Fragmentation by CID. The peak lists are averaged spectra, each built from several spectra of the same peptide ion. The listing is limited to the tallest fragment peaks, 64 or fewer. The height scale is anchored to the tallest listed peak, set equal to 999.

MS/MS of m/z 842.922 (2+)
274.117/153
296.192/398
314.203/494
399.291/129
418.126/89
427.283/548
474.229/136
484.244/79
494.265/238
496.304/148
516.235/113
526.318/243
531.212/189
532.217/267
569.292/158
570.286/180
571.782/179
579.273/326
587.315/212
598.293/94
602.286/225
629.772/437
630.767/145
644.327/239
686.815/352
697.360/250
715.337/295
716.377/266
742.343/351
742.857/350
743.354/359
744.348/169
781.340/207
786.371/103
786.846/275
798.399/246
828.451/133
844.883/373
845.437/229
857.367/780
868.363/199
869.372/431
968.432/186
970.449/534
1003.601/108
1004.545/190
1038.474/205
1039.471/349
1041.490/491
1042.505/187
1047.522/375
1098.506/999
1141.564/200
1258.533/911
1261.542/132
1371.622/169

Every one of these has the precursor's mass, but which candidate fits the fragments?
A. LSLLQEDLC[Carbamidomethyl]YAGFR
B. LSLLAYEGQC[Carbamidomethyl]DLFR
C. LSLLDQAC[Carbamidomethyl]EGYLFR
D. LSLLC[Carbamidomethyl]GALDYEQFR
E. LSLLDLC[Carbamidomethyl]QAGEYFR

Selected: D, LSLLC[Carbamidomethyl]GALDYEQFR.

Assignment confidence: secure
Matched peaks: internal-LC[Carbamidomethyl] (274.117), b3-H2O (296.192), b3 (314.203), a4 (399.291), b4 (427.283), internal-SLLC[Carbamidomethyl] (474.229), y4 (579.273), b5 (587.315), y10++ (629.772), b6 (644.327), b7-H2O (697.360), y5 (742.343), y12++ (742.857), y12++ isotope (743.354), y13++ (786.371), b8 (828.451), y6 (857.367), y7 (970.449), y8 (1041.490), y8 isotope (1042.505), y9 (1098.506), y10 (1258.533), y11 (1371.622)